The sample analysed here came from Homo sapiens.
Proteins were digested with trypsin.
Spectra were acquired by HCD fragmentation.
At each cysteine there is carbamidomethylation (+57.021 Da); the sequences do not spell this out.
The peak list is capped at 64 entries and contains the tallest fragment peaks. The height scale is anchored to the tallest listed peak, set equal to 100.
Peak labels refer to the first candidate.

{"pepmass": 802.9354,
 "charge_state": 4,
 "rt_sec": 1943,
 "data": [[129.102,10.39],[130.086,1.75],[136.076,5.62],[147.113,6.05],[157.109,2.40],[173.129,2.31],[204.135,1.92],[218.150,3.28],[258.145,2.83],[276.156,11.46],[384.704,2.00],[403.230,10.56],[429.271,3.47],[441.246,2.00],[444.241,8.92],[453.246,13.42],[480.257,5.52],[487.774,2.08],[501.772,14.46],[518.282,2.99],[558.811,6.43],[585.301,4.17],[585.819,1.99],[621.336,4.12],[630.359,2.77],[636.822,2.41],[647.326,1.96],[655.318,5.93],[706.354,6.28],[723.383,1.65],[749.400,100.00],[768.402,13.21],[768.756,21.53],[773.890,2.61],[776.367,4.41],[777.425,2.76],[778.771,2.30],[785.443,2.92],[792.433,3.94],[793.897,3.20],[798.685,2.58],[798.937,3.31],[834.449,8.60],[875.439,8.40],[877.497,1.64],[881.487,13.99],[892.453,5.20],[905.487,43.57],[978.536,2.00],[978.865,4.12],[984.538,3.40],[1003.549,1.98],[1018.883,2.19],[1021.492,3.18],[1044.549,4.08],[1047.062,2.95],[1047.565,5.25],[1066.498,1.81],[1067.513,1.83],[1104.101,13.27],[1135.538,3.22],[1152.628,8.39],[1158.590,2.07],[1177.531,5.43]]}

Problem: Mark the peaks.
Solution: 147.113: y1; 276.156: y2; 518.282: y4; 647.326: y5; 776.367: y6; 875.439: y7; 558.811: y9++; 984.538: y17++; 1104.101: y20++; 1152.628: y21++; 768.756: y21+++; 792.433: y22+++; 480.257: b4; 706.354: b6; 834.449: b7; 905.487: b8; 453.246: b8++; 501.772: b9++; 585.819: b11++; 621.336: b12++; 1047.062: b20++; 778.771: b22+++; 978.536: b27+++; 129.102: y1-H2O; 130.086: y1-NH3; 258.145: y2-H2O; 444.241: b8-H2O++; 877.497: a8; 798.685: prec-NH3++++; 798.937: prec-NH3++++ M+1; 978.865: b27+++ M+1; 1047.565: b20++ M+1

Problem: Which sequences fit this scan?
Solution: RPPEPEKAPPAAPTRPSALELKVEELEEK [high, 99%]